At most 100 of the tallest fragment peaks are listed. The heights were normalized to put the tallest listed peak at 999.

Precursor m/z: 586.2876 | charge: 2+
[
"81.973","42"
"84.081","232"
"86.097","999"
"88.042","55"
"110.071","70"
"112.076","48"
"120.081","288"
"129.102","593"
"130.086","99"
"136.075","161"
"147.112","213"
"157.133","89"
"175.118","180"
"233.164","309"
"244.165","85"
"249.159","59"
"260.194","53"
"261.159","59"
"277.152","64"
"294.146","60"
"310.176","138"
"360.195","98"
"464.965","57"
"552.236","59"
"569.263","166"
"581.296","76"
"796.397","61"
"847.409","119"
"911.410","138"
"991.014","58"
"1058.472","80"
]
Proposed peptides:
1. IFDSQSVTM[Oxidation]K | 0.99
Mods: oxidation on M9 | Intensity explained: 69% | Bonds covered: 6 of 9 | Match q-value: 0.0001 | From protein: Terpene family molecule synthase (BATR1942_08880, A0ABM5LY68) | Residues: 221-230 | Species: Bacillus atrophaeus | Precursor neutral mass: 1170.561 Da | Residues the ladder does not order: S4-Q5, S6-T8
Annotated peaks: 84.081 -> immonium K-NH3 | 86.097 -> immonium L/I | 120.081 -> immonium F | 129.102 -> y1-H2O | 130.086 -> y1-NH3 | 147.112 -> y1 | 233.164 -> a2 | 261.159 -> b2 | 294.146 -> y2 | 581.296 -> y5 | 796.397 -> y7 | 847.409 -> y8-CH4SO | 911.410 -> y8 | 1058.472 -> y9

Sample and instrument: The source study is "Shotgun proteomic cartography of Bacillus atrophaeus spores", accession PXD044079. The sample was obtained from Bacillus atrophaeus ATCC 9372. The sample: strain: ATCC 9372; material: spores; extract: SDS-PAGE single band, trypsin digest. Protease: trypsin. What were the spectra measured on? Q Exactive HF.